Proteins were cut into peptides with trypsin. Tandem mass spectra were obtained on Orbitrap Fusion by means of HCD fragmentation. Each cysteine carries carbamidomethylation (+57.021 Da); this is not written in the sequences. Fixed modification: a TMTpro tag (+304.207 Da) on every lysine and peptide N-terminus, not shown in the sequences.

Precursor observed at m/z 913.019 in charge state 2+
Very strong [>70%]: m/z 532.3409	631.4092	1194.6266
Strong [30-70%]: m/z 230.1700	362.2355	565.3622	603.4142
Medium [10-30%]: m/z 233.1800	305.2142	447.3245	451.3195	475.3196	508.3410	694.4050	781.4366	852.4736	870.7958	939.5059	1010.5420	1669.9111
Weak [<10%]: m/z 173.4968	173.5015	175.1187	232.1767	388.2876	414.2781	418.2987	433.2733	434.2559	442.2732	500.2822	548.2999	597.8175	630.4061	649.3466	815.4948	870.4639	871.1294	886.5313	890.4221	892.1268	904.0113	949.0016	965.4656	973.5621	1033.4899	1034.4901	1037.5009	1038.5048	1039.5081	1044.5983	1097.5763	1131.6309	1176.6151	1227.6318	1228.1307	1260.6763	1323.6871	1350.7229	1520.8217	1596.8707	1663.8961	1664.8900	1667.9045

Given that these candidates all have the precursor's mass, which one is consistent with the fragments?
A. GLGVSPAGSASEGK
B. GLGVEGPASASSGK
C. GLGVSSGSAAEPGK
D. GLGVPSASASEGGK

Option: D; peptide: GLGVPSASASEGGK. Number of matched b and y ions: 13 for A, 9 for B, 9 for C and 22 for D.

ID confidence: 99%
Fragment annotation: b4 = 631.4092, b3 = 532.3409, y10 = 1194.6266, a4 = 603.4142, y3 = 565.3622, b1 = 362.2355, b2 = 475.3196, whole tag = 305.2142, y5 = 781.4366, y7 = 939.5059, y1 = 451.3195, y2 = 508.3410, y4 = 694.4050, y8 = 1010.5420, y6 = 852.4736, a2 = 447.3245, y10-H2O = 1176.6151, y12 = 1350.7229, b6 = 815.4948, y9 = 1097.5763, b8 = 973.5621, b7 = 886.5313, y10^2 = 597.8175, b10 = 1131.6309, b9 = 1044.5983, precursor-H2O^2 = 904.0113, b11 = 1260.6763